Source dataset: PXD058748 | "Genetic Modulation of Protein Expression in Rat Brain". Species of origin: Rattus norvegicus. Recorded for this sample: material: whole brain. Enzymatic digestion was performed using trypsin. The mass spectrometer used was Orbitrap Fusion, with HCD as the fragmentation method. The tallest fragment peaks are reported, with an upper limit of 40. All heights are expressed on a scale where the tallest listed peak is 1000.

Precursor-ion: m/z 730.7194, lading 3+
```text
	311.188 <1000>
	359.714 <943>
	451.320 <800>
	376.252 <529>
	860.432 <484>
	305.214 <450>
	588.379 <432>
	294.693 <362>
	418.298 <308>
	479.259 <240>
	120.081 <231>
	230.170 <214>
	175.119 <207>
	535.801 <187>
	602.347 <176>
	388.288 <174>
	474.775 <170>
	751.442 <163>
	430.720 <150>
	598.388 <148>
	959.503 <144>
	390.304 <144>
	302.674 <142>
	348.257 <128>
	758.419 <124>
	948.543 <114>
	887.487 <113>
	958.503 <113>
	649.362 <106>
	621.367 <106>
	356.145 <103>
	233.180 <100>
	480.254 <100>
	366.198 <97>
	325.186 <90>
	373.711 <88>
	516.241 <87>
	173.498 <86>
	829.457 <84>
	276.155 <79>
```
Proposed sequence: (+304.21)-APEEEVAFDFYHK(+304.21)
Posterior probability: 0.99
Formula: C90[13C]14H150N18[15N]4O29; Monoisotopic mass: 2189.1290 Da; Backbone bonds with an ion: 7 of 12; Neutral mass: 2189.136 Da
Ions assigned:
- immonium F, 120.081
- y2²⁺, 294.693
- cleaved tag, 305.214
- a1, 348.257
- int PEE, 356.145
- b1, 376.252
- y1, 451.320
- y2, 588.379
- b3, 602.347
- y3, 751.442
- b5, 860.432
- b6, 959.503